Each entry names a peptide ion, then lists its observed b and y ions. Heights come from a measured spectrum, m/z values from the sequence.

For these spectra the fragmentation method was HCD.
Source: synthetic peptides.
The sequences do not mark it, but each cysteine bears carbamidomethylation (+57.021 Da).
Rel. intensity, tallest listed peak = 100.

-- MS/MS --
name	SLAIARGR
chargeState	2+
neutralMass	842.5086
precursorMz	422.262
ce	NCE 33
#m/z, rel. int., annotation
175.119, 61, y1
201.123, 100, b2
230.143, 4, y4²⁺
232.140, 14, y2
272.160, 48, b3
286.685, 10, y5²⁺
322.204, 32, y6²⁺
378.746, 29, y7²⁺
388.242, 4, y3
459.279, 21, y4
572.363, 21, y5
612.383, 10, b6
643.400, 49, y6
669.404, 6, b7

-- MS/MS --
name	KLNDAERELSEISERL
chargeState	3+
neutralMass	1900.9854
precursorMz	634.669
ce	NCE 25
#m/z, rel. int., annotation
132.102, 4, y1
242.186, 9, b2
288.203, 4, y2
309.184, 2, y5²⁺
414.222, 4, b7²⁺
417.246, 3, y3
471.256, 16, b4
478.743, 5, b8²⁺
504.278, 13, y4
535.285, 16, b9²⁺
542.293, 2, b5
578.801, 8, b10²⁺
616.336, 12, y10²⁺
617.362, 14, y5
643.323, 15, b11²⁺
671.336, 3, b6
680.857, 7, y11²⁺
699.865, 8, b12²⁺
716.376, 39, y12²⁺
746.404, 6, y6
773.889, 13, y13²⁺
807.902, 6, b14²⁺
830.910, 100, y14²⁺
833.436, 9, y7
887.453, 89, y15²⁺

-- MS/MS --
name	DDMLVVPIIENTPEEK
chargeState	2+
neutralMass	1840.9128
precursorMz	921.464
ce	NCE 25
#m/z, rel. int., annotation
231.061, 1, b2
362.102, 25, b3
475.186, 44, b4
502.251, 7, y4
574.254, 68, b5
585.306, 7, y10²⁺
603.298, 1, y5
634.840, 6, y11²⁺
673.323, 29, b6
717.341, 2, y6
846.384, 5, y7
959.468, 4, y8
1072.552, 1, y9
1169.605, 100, y10
1268.673, 26, y11
1367.742, 8, y12

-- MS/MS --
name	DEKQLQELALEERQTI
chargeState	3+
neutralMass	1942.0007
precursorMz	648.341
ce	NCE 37
#m/z, rel. int., annotation
132.102, 28, y1
233.150, 10, y2
245.077, 23, b2
307.661, 5, b5²⁺
361.208, 2, y3
371.690, 15, b6²⁺
373.172, 12, b3
436.211, 18, b7²⁺
501.230, 31, b4
517.309, 28, y4
528.272, 10, b9²⁺
614.314, 23, b5
646.352, 72, y5
742.373, 15, b6
775.394, 100, y6
871.416, 35, b7
888.479, 74, y7
959.516, 60, y8
984.500, 3, b8
1055.537, 6, b9
1072.600, 11, y9
1201.642, 4, y10